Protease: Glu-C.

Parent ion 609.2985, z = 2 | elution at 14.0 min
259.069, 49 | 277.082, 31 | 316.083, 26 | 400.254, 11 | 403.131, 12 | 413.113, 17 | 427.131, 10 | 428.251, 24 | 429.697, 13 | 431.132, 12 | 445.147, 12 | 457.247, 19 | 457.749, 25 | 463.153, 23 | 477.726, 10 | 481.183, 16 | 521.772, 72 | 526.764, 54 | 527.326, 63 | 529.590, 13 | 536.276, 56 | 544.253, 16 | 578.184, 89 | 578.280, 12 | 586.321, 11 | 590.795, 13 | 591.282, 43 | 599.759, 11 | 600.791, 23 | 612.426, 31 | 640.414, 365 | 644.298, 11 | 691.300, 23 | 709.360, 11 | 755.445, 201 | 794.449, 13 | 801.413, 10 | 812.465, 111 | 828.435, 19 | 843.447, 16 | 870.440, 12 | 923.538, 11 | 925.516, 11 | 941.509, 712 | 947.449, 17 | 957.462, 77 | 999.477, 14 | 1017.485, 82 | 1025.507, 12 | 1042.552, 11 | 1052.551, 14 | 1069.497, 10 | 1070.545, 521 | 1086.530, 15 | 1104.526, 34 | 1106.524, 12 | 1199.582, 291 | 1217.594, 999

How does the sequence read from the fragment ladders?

The precursor m/z of 609.2985 at charge 2+ translates to a neutral mass of 1216.582 Da.

Start at 19.018 (water plus a proton) and follow the y series from the C-terminus:
y ion 578.184: +559.166 = an open gap
y ion 1017.485: +439.301 = an open gap
y ion 1104.526: +87.041 = S
Gap between the last y ion and the whole peptide (MH+): 113.06 = L/I

b series, reading in from the N-terminus, initial value a proton (1.007):
b ion 527.326: +526.319 = an open gap
b ion 640.414: +113.088 = L/I
b ion 755.445: +115.031 = D
b ion 812.465: +57.020 = G
b ion 941.509: +129.044 = E
b ion 1070.545: +129.036 = E
From the final b ion to the full peptide (MH+, water subtracted): 129.03 = E

Across the two ladders, b 527.326 to the complement of y 1017.485: 326.21 = an open gap

These singly charged ions give only part of the sequence: LS[326.21]LDGEEE. L stands for leucine or isoleucine, which have the same mass.

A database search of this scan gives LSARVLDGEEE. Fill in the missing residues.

326.21 = ARV (calculated 326.207)
Peptide mass: 1216.594 Da (calculated).

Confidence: confident, 99%
Ions assigned: b10-H2O 2+ = 526.76, b5 = 527.33, y10-NH3 2+ = 544.25, y5 = 578.18, prec-NH3 2+ = 600.79, b6 = 640.41, b7 = 755.45, b8-H2O = 794.45, b8 = 812.47, b9 = 941.51, y9-H2O = 999.48, y9 = 1017.49, a10 = 1042.55, b10-H2O = 1052.55, b10 = 1070.55, y10 = 1104.53, prec = 1217.59